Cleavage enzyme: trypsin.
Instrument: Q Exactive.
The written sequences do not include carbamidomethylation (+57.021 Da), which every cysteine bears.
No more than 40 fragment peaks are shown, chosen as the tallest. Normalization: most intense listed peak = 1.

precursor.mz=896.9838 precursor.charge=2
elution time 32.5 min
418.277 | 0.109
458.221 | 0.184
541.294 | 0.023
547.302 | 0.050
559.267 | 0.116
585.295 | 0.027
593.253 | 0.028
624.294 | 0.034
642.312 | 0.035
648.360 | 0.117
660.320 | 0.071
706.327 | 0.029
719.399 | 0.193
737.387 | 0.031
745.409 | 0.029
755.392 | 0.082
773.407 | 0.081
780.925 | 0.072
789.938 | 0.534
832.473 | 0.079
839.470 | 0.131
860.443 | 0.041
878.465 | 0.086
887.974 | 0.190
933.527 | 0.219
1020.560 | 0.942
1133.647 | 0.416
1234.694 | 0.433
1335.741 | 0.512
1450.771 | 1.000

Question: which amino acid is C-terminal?
The residue is lysine (K).

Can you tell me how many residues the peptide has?
Residues: 17.

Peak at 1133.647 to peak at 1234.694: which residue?
Here the gap is 101.047, a match for threonine (T) with its residue mass of 101.048.

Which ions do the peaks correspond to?
b4 (458.22) | b5 (559.27) | b6-H2O (642.31) | y6 (648.36) | b6 (660.32) | y7 (719.40) | a7 (745.41) | b7-H2O (755.39) | b7 (773.41) | y15-H2O²⁺ (780.93) | y15²⁺ (789.94) | y8 (832.47) | y16²⁺ (839.47) | b8 (860.44) | precursor-H2O²⁺ (887.97) | y9 (933.53) | y10 (1020.56) | y11 (1133.65) | y12 (1234.69) | y13 (1335.74) | y14 (1450.77)

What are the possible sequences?
DVKDTTISTLATEVTAK, probability 99%

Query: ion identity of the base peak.
m/z 1450.771 is assigned as y14, that is, the last 14 residues (DTTISTLATEVTAK), charge 1+.

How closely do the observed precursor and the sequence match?
Error in ppm: +3.6 (calculated m/z 896.9806).